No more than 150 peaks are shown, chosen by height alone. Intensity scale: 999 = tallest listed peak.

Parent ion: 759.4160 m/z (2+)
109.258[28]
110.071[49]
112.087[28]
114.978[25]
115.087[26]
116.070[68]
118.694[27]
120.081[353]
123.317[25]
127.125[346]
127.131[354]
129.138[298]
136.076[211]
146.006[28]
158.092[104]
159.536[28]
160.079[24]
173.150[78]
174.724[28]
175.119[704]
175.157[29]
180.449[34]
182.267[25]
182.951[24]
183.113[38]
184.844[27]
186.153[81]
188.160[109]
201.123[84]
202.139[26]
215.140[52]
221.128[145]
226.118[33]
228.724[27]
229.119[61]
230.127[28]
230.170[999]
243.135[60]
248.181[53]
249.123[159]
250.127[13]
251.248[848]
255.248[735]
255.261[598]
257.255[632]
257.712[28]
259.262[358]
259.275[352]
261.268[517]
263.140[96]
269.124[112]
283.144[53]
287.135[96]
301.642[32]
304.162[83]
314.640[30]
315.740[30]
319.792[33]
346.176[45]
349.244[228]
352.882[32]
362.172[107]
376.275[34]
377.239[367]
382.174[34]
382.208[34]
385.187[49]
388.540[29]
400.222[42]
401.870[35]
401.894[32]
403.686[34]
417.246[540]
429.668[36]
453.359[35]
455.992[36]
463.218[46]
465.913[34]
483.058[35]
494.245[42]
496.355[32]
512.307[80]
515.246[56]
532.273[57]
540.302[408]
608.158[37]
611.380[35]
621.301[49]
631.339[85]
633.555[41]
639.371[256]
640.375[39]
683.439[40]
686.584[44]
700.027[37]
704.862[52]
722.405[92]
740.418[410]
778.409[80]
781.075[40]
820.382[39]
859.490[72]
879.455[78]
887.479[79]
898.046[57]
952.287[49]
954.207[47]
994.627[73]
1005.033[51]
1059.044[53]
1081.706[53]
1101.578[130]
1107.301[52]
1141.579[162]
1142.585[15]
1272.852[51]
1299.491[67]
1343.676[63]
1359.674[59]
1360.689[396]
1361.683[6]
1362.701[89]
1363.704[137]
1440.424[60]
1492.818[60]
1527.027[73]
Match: [+229.1629]-FYVTFVDLER 99%
Modifications: a TMT 6/10/11-plex tag on the N-terminus; Elemental formula: C70[13C]4H109N14[15N]O19; Calculated mass: 1516.8129 Da; Mass error: +3.0 ppm; Matched intensity: 45%; Residues the ladder does not order: none
Peak annotations:
ion	m/z
R-NH3 immonium	112.087
F immonium	120.081
tag reporter	127.125
tag reporter	127.131
tag reporter	129.138
Y immonium	136.076
y1-NH3	158.092
y1	175.119
whole tag	230.170
y2-NH3	287.135
y2	304.162
a1	349.244
int(FVD)	362.172
b1	377.239
y3-NH3	400.222
y3	417.246
int(TFVD)	463.218
a2	512.307
y4-NH3	515.246
y4	532.273
b2	540.302
a3	611.380
y5	631.339
b3	639.371
b3+i	640.375
b4-H2O	722.405
b4	740.418
y6	778.409
a5	859.490
y7	879.455
b5	887.479
b7	1101.578
y9	1141.579
y9+i	1142.585

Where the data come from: Taxonomy: Mytilus galloprovincialis. Sample details: material: oocytes; multiplexed conditions: seawater control, DMSO 1.5 M, ethylene glycol 1.5 M, each cryoprotectant with flash freezing or monitored slow freezing; fraction: 6. The enzyme used for digestion was trypsin. Acquisition was done on LTQ Orbitrap Elite.